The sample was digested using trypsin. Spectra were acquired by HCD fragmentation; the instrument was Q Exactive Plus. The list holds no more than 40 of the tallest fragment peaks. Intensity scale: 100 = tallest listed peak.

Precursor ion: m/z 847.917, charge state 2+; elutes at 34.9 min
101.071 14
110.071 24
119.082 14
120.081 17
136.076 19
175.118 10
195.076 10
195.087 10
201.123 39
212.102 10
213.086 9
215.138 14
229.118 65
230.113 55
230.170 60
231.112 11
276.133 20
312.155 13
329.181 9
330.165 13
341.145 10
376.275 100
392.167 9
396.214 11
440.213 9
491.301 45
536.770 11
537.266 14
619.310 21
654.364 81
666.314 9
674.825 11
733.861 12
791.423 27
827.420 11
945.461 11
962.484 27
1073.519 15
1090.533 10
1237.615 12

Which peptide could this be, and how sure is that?
  VETQFQNGHYDK[TMT6plex], probability 99%

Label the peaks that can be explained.
y1 +K[TMT6plex]: 376.275
y2 +D: 491.301
y3 +Y: 654.364
y4 +H: 791.423
y6 +NG: 962.484
y8 +FQ: 1237.615
y8^2: 619.310
y10^2 +TQ: 733.861
b2 +VE: 229.118
b3 +T: 330.165
y6-NH3: 945.461
y7-NH3: 1073.519
y7-H2O^2: 536.770
y7-NH3^2: 537.266
y9-NH3^2: 674.825
b3-H2O: 312.155
b4-H2O: 440.213
a2: 201.123
GH internal: 195.087
TQ-H2O internal: 212.102
TQ internal: 230.113
QF internal: 276.133
imm. Q: 101.071
imm. H: 110.071
imm. F: 120.081
imm. Y: 136.076
tag ion: 230.170

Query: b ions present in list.
b2 and b3.